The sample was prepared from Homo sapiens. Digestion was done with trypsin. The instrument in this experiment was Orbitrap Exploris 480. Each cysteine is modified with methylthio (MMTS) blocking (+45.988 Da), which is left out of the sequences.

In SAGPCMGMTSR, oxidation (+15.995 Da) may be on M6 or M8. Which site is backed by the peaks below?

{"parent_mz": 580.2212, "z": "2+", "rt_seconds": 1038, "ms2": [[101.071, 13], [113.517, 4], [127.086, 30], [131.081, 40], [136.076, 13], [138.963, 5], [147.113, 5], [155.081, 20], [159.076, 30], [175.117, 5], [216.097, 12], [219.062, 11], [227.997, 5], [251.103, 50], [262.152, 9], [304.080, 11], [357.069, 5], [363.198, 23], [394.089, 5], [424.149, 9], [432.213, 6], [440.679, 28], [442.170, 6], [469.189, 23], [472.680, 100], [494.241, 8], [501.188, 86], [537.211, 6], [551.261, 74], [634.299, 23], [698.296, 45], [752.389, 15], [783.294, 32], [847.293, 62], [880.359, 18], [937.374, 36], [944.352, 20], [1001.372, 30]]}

site: M6 | peptide: SAGPCM(ox)GMTSR. The evidence from y4 at 494.241 and y5 at 551.261 fits M6 and not M8.

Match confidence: secure
Annotation: y1 175.117 | y2 262.152 | y3 363.198 | y4 494.241 | y5 551.261 | y6 698.296 | y7 847.293 | y7++ 424.149 | y8 944.352 | y8++ 472.680 | y9 1001.372 | y9++ 501.188 | b2 159.076 | b3 216.097 | y6-CH4SO 634.299 | y7-CH4SO 783.294 | y8-CH4SO++ 440.679 | y9-CH4SO 937.374 | y9-CH4SO++ 469.189 | a2 131.081 | int(GP-CO) 127.086 | int(GP) 155.081 | int(GPC) 304.080 | int(PCM(ox)) 394.089